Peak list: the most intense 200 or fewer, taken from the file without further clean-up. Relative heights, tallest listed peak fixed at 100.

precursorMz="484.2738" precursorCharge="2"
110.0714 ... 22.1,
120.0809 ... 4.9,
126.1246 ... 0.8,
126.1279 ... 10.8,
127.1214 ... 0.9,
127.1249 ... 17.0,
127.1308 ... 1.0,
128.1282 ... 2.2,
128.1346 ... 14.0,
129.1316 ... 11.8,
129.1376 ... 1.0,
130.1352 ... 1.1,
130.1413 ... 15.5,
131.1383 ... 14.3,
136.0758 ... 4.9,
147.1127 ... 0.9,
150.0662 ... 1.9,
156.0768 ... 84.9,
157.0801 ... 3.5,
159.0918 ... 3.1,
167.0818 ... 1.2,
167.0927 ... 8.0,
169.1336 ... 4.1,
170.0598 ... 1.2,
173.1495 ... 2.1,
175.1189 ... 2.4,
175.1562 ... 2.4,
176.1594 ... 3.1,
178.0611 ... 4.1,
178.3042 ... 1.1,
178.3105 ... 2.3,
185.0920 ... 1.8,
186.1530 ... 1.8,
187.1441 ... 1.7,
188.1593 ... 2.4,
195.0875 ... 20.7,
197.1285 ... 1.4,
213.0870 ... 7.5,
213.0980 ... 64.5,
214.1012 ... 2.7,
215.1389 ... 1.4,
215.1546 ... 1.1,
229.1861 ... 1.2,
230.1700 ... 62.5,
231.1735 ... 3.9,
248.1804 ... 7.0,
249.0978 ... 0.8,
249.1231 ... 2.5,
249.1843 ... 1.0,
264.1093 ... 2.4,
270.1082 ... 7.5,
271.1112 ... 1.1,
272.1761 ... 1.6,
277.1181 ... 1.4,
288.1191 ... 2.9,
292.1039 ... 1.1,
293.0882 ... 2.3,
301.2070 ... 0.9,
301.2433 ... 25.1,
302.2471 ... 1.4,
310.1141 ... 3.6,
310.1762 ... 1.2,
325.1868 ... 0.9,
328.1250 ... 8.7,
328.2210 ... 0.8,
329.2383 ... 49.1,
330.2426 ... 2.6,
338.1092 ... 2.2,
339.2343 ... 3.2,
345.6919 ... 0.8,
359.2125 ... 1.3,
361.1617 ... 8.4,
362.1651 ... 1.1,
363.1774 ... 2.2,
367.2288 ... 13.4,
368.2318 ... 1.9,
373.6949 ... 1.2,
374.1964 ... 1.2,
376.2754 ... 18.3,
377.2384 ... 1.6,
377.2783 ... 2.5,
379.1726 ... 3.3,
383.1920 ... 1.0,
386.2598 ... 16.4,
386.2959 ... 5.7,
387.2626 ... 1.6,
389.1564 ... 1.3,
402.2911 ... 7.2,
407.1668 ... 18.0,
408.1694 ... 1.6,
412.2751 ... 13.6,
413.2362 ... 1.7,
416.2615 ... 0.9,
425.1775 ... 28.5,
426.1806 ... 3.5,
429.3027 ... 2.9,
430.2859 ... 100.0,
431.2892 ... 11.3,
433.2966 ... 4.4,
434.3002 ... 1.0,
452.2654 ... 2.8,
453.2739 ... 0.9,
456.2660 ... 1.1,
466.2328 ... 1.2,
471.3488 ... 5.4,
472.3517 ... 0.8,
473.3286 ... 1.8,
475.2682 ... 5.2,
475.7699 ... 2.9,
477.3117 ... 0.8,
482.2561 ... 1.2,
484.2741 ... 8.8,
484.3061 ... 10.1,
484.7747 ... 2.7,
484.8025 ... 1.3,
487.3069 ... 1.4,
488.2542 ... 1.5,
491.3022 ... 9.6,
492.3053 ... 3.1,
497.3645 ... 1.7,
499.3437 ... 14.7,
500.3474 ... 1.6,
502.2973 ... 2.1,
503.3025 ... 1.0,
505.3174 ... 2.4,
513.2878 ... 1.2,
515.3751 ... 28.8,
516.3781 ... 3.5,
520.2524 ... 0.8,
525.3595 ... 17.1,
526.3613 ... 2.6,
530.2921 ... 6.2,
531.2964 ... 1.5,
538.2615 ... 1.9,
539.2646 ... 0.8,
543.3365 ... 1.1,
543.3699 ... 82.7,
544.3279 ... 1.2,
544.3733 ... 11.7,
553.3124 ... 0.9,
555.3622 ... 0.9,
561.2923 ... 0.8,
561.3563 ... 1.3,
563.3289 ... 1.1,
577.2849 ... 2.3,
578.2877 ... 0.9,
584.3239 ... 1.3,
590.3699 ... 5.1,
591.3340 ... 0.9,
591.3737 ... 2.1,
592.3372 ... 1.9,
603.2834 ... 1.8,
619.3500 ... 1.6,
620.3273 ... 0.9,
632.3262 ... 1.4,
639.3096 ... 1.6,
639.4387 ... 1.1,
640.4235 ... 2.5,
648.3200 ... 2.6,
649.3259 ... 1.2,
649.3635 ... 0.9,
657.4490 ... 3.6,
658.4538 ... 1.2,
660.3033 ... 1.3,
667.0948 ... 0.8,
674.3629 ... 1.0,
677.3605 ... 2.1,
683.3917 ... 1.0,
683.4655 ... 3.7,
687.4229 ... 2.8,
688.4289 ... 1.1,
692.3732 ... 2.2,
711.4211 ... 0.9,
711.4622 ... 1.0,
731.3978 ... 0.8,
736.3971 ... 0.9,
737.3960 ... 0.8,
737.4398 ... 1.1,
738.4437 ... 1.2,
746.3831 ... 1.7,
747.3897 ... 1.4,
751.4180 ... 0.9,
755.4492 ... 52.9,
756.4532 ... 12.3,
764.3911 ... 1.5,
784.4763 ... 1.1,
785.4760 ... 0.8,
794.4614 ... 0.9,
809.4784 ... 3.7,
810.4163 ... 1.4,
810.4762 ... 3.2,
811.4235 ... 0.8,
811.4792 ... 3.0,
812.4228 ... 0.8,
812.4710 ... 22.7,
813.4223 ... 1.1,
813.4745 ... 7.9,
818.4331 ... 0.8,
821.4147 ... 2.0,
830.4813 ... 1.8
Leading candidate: (+229.16)-VTLPDGH
Match probability: 0.98
Formula: C40[13C]4H71N10[15N]O13; Calculated mass: 966.5337 Da; Error: -0.7 ppm; Explained intensity: 73%; Backbone bonds with an ion: 6 of 6; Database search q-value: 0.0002; From protein: Galectin-2 (Lgals2, Q9CQW5); Protein positions: 95-101; Taxon: Mus musculus; Neutral mass: 966.533 Da; Termini: one end was not made by the enzyme; Stretches of unproven order: none
Peak annotations: [(110.0714, "immonium H"), (126.1246, "reporter ion"), (126.1279, "reporter ion"), (127.1214, "reporter ion"), (127.1249, "reporter ion"), (127.1308, "reporter ion"), (128.1282, "reporter ion"), (128.1346, "reporter ion"), (129.1316, "reporter ion"), (129.1376, "reporter ion"), (130.1352, "reporter ion"), (130.1413, "reporter ion"), (131.1383, "reporter ion"), (156.0768, "y1"), (157.0801, "y1 M+1"), (185.0920, "internal PD-CO"), (187.1441, "internal TL-CO"), (195.0875, "y2-H2O"), (197.1285, "internal TL-H2O"), (213.0870, "internal PD"), (213.0980, "y2"), (214.1012, "y2 M+1"), (215.1389, "internal TL"), (230.1700, "cleaved tag"), (231.1735, "cleaved tag M+1"), (270.1082, "internal PDG"), (271.1112, "internal PDG M+1"), (301.2433, "a1"), (302.2471, "a1 M+1"), (310.1141, "y3-H2O"), (328.1250, "y3"), (329.2383, "b1"), (330.2426, "b1 M+1"), (383.1920, "internal LPDG"), (402.2911, "a2"), (407.1668, "y4-H2O"), (408.1694, "y4-H2O M+1"), (412.2751, "b2-H2O"), (425.1775, "y4"), (426.1806, "y4 M+1"), (430.2859, "b2"), (431.2892, "b2 M+1"), (475.2682, "precursor-H2O++"), (475.7699, "precursor-H2O++ M+1"), (484.2741, "precursor++"), (484.7747, "precursor++ M+1"), (515.3751, "a3"), (516.3781, "a3 M+1"), (520.2524, "y5-H2O"), (525.3595, "b3-H2O"), (526.3613, "b3-H2O M+1"), (538.2615, "y5"), (539.2646, "y5 M+1"), (543.3699, "b3"), (544.3733, "b3 M+1"), (639.3096, "y6"), (640.4235, "b4"), (737.4398, "b5-H2O"), (755.4492, "b5"), (756.4532, "b5 M+1"), (784.4763, "a6"), (785.4760, "a6 M+1"), (794.4614, "b6-H2O"), (812.4710, "b6"), (813.4745, "b6 M+1")]

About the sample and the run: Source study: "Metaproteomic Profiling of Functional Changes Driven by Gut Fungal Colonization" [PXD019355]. Sample origin: Mus musculus. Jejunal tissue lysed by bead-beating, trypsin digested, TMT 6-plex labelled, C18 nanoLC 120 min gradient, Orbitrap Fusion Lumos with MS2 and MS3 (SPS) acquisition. The sample: material: jejunal tissue. Protease for the digest: trypsin. The measurements used Orbitrap Fusion Lumos as the mass spectrometer and HCD for fragmentation.